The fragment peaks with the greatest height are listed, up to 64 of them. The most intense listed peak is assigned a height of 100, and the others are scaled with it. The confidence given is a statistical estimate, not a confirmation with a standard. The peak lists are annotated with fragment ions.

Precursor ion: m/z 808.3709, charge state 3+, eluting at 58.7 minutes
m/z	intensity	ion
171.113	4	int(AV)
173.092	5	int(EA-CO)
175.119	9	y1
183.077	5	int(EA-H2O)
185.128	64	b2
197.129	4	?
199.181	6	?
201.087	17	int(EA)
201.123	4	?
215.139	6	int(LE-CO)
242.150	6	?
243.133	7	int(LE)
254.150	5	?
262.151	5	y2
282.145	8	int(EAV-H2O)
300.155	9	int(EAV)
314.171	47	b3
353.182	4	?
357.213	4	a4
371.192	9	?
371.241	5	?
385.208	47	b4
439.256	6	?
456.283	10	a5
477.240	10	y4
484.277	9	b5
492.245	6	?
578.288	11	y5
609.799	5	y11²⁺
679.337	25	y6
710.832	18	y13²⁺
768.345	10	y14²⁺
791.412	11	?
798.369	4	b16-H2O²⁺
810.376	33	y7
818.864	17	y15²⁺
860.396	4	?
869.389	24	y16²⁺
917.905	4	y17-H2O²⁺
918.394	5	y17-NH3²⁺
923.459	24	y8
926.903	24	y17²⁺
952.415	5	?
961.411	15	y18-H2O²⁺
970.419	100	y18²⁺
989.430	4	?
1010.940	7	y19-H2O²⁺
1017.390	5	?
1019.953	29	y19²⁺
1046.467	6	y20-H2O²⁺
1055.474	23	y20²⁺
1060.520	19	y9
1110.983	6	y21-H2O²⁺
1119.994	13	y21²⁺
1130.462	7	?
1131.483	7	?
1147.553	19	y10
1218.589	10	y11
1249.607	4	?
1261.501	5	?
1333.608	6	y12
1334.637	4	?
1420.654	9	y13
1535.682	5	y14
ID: ALEAVSDTTDSDASHLMTTSQSR
Assignment confidence: almost certain, 99%
Close rivals: -
PTMs: none
Elemental formula: C96H159N29O42S
Theoretical neutral mass: 2422.0918 Da
Mass error: -0.4 ppm
Explained intensity: 87%
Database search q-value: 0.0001
From protein: Ankyrin repeat protein 3 (GL50803_0061564, A0A644EY11)
Residues: 805-827
Neutral mass: 2422.091 Da
Residues the ladder does not order: A1-L2, S20-Q21

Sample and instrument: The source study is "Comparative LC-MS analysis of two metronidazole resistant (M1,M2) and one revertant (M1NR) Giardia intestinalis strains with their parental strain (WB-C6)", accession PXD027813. The sample originates from Giardia lamblia ATCC 50803. Proteomic comparison of two UV-mutagenesis-derived, in vitro selected metronidazole-resistant Giardia intestinalis lines (M1, M2) and a spontaneous sensitive revertant (M1NR) with their parental line WB-C6, to find changes underlying metronidazole resistance. Four replicates per line were grown without metronidazole; M1 was also grown with 20 µM metronidazole. Proteolytic enzyme: trypsin. Instrument = Q Exactive Plus; fragmentation = HCD.